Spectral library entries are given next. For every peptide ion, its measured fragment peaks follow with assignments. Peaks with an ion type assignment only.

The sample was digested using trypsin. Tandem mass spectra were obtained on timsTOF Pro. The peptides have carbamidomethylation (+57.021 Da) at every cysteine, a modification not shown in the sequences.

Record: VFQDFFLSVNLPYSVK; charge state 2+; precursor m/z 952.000
219.146 8 a2
375.202 10 b3
391.160 30 internal-FQD
490.226 18 b4
593.326 97 y5
609.302 8 a5
637.299 19 b5
706.413 24 y6
784.363 26 b6
819.934 6 y14-H2O^2
820.453 37 y7
869.453 9 a7
897.452 31 b7
919.518 25 y8
966.470 16 b8-H2O
1006.553 100 y9
1119.636 52 y10
1266.703 14 y11
1267.709 20 y11 iso1
1310.669 15 b11
1413.769 6 y12
1528.811 11 y13
1803.936 20 y15
1902.997 24 parent
Certainty: 0.99

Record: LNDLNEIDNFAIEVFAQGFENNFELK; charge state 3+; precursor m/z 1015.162
389.237 12 y3
570.285 19 b5
648.815 12 y11^2
699.327 24 b6
713.834 10 y12-NH3^2
764.391 27 y6
771.881 10 y13^2
795.377 9 b7-NH3
812.409 15 b7
893.433 41 y7
927.447 21 b8
1040.498 45 y8
1097.523 83 y9
1171.524 11 b10-NH3
1225.583 58 y10
1259.590 38 b11
1372.671 64 b12
1443.681 20 y12
1484.697 30 b13-NH3
1501.709 100 b13
1671.808 10 y14
1747.849 22 b15
1985.944 10 b18-H2O
2003.964 24 b18
Certainty: 0.99